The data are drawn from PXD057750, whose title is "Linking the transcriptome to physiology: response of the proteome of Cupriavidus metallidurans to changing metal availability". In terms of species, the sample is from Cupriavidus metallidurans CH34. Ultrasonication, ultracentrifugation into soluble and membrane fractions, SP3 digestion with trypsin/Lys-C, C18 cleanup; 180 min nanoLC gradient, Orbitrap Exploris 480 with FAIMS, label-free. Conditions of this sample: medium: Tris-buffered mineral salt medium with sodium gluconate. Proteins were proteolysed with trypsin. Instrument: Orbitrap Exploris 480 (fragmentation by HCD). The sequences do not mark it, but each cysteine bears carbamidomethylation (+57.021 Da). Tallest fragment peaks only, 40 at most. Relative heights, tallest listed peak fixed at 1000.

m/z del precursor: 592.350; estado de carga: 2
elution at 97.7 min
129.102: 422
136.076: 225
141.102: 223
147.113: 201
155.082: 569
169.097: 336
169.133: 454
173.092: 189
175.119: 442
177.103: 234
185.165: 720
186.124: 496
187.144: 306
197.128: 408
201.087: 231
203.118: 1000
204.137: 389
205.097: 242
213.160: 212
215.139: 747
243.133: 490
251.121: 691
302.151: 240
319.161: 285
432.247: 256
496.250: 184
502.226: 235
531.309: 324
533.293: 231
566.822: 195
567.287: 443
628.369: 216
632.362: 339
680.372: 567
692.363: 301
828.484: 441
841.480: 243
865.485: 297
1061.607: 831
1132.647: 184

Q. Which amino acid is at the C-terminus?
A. It is lysine (K).

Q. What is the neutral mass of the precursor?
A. The expression (m/z − 1.00728) × 2 evaluates to 1182.685 Da.

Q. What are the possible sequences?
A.
1. ELLPVVTIDGK [99%]

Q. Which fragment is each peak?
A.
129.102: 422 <y1-H2O>
136.076: 225 <none>
141.102: 223 <none>
147.113: 201 <y1>
155.082: 569 <none>
169.097: 336 <none>
169.133: 454 <none>
173.092: 189 <none>
175.119: 442 <none>
177.103: 234 <none>
185.165: 720 <none>
186.124: 496 <y2-H2O>
187.144: 306 <none>
197.128: 408 <none>
201.087: 231 <none>
203.118: 1000 <none>
204.137: 389 <y2>
205.097: 242 <none>
213.160: 212 <none>
215.139: 747 <a2>
243.133: 490 <b2>
251.121: 691 <none>
302.151: 240 <none>
319.161: 285 <y3>
432.247: 256 <y4>
496.250: 184 <none>
502.226: 235 <none>
531.309: 324 <none>
533.293: 231 <y5>
566.822: 195 <none>
567.287: 443 <none>
628.369: 216 <none>
632.362: 339 <y6>
680.372: 567 <none>
692.363: 301 <none>
828.484: 441 <y8>
841.480: 243 <none>
865.485: 297 <none>
1061.607: 831 <none>
1132.647: 184 <none>

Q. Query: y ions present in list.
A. y1, y2, y3, y4, y5, y6 and y8.